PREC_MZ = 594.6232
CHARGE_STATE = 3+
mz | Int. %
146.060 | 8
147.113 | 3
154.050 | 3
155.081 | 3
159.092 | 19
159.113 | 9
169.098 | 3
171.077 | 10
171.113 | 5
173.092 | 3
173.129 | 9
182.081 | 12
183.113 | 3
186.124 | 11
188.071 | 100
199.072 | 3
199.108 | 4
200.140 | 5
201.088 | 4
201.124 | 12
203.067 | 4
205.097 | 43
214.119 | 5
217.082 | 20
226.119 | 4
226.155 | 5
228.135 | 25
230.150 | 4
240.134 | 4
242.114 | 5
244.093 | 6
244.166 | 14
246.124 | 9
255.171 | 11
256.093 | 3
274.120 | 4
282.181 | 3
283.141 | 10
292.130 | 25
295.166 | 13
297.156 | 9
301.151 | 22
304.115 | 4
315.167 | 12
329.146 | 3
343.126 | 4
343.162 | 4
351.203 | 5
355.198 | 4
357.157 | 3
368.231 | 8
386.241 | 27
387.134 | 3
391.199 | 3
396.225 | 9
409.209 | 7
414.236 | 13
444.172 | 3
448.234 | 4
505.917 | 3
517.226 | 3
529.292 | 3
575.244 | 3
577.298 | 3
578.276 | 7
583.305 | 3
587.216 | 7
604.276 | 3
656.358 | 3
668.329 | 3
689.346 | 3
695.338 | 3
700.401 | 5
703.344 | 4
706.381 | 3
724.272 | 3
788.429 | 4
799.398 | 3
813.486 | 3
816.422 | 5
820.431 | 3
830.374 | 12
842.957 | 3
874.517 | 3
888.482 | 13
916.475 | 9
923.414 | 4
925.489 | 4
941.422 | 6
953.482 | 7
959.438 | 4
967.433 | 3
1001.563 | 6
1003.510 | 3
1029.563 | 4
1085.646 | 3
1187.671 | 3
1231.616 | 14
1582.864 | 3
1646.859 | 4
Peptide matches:
1. SETKKDQVISDTGTSW (confidence 99%)
Error: -0.1 ppm
Bonds covered: 8 of 15
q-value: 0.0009
Taxon: Caenorhabditis elegans
Order not fixed by the main ion series: S1-E2, T3-D6, S10-D11, T12-T14
Peak annotations:
159.092 immonium W
199.072 b2-18
205.097 y1
217.082 b2
274.120 y2-18
292.130 y2
304.115 SDT internal
343.162 DQV internal
409.209 b7(2+)
689.346 b6
799.398 b7-18
888.482 a8
916.475 b8
1001.563 a9
1029.563 b9
1231.616 b11

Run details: This sample is of Caenorhabditis elegans origin. Proteins were digested with chymotrypsin.